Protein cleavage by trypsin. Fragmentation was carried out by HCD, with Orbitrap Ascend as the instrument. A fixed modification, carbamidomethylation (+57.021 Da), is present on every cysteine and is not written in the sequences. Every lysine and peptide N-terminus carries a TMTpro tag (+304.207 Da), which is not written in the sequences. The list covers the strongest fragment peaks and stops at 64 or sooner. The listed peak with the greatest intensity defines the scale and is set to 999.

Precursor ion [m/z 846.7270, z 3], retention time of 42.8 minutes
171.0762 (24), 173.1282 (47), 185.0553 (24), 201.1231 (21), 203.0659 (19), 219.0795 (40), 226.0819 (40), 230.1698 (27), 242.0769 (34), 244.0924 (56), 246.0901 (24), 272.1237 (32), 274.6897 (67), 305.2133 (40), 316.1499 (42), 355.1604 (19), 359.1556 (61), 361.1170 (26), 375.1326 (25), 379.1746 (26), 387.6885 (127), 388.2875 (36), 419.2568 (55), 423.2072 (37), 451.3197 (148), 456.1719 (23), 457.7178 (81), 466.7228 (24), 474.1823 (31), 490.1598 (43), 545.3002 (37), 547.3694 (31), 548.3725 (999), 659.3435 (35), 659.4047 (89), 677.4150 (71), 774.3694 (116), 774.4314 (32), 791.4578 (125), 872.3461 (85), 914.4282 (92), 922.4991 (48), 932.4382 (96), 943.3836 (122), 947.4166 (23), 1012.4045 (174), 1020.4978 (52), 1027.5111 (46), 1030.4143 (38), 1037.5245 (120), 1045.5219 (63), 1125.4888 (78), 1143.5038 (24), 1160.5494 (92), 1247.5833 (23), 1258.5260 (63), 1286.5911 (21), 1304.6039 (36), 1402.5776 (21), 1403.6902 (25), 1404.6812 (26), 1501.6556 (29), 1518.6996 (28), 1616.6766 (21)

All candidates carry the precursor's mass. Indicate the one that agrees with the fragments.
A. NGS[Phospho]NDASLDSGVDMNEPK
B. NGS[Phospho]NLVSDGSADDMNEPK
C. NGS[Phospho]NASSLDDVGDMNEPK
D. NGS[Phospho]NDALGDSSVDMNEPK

A; NGS[Phospho]NDASLDSGVDMNEPK. The matched b and y ions number 16 for A, 10 for B, 10 for C and 13 for D.

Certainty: 99%
Matched peaks: 173.1282 is int SL-CO; 185.0553 is int DS-H2O; 201.1231 is int SL; 203.0659 is int DS; 226.0819 is int NE-H2O; 244.0924 is int NE; 246.0901 is int MN; 272.1237 is int GVD; 274.6897 is y2++; 305.2133 is intact tag; 316.1499 is int SLD; 359.1556 is int DSGV; 361.1170 is int DMN; 375.1326 is int MNE; 419.2568 is b1; 451.3197 is y1; 490.1598 is int DMNE; 545.3002 is b3-H3PO4; 548.3725 is y2; 659.3435 is b4-H3PO4; 659.4047 is y3-H2O; 677.4150 is y3; 774.3694 is b5-H3PO4; 774.4314 is y4-NH3; 791.4578 is y4; 872.3461 is b5; 922.4991 is y5; 932.4382 is b7-H3PO4; 943.3836 is b6; 1012.4045 is b7-H2O; 1020.4978 is y6-NH3; 1030.4143 is b7; 1037.5245 is y6; 1045.5219 is b8-H3PO4; 1125.4888 is b8-H2O; 1143.5038 is b8; 1160.5494 is b9-H3PO4; 1247.5833 is b10-H3PO4; 1258.5260 is b9; 1304.6039 is b11-H3PO4; 1402.5776 is b11; 1501.6556 is b12; 1518.6996 is b13-H3PO4; 1616.6766 is b13